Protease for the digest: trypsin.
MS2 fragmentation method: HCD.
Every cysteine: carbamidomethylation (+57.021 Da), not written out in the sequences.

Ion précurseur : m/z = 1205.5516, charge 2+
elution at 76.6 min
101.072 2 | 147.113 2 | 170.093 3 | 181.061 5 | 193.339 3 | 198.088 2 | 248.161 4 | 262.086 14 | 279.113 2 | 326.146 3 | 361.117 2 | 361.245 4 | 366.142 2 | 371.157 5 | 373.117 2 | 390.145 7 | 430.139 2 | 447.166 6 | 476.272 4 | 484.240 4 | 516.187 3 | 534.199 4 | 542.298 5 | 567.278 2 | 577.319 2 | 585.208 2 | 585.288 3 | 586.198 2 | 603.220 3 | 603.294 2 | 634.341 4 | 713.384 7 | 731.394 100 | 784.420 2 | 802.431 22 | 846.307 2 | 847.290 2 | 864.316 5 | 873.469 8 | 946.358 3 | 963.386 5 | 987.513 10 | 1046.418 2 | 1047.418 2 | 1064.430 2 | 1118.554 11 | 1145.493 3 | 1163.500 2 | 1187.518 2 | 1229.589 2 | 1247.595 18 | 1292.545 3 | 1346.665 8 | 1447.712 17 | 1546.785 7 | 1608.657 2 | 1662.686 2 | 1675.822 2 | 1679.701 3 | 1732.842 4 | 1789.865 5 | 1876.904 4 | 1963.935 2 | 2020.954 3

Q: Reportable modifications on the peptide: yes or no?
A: Yes - oxidation on M2.

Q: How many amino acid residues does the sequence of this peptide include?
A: The peptide is 24 residues long.

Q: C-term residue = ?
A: K, that is, lysine.

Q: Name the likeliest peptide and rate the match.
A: NM(+15.99)QGSSGGEVTVEMNAAPGTDLTK
Chance of being right: 0.99

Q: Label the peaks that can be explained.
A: immonium Q at 101.072 | y_1 at 147.113 | b_2-CH4SO at 198.088 | y_2 at 248.161 | b_2 at 262.086 | b_3-CH4SO at 326.146 | y_3 at 361.245 | internal PGTD at 371.157 | b_3-NH3 at 373.117 | b_3 at 390.145 | b_4-NH3 at 430.139 | b_4 at 447.166 | y_4 at 476.272 | internal PGTDL at 484.240 | b_5-H2O at 516.187 | b_5 at 534.199 | y_5 at 577.319 | internal PGTDLT at 585.288 | b_6-H2O at 603.220 | y_6 at 634.341 | y_7-H2O at 713.384 | y_7 at 731.394 | y_8-H2O at 784.420 | y_8 at 802.431 | b_9-H2O at 846.307 | b_9-NH3 at 847.290 | b_9 at 864.316 | y_9 at 873.469 | b_10-NH3 at 946.358 | b_10 at 963.386 | y_10 at 987.513 | b_11-H2O at 1046.418 | b_11-H2O isotope at 1047.418 | b_11 at 1064.430 | y_11 at 1118.554 | b_12-H2O at 1145.493 | b_12 at 1163.500 | y_12-H2O at 1229.589 | y_12 at 1247.595 | b_13 at 1292.545 | y_13 at 1346.665 | y_14 at 1447.712 | y_15 at 1546.785 | b_16 at 1608.657 | b_17-NH3 at 1662.686 | y_16 at 1675.822 | b_17 at 1679.701 | y_17 at 1732.842 | y_18 at 1789.865 | y_19 at 1876.904 | y_20 at 1963.935 | y_21 at 2020.954

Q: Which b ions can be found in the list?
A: b2, b3, b4, b5, b9, b10, b11, b12, b13, b16 and b17.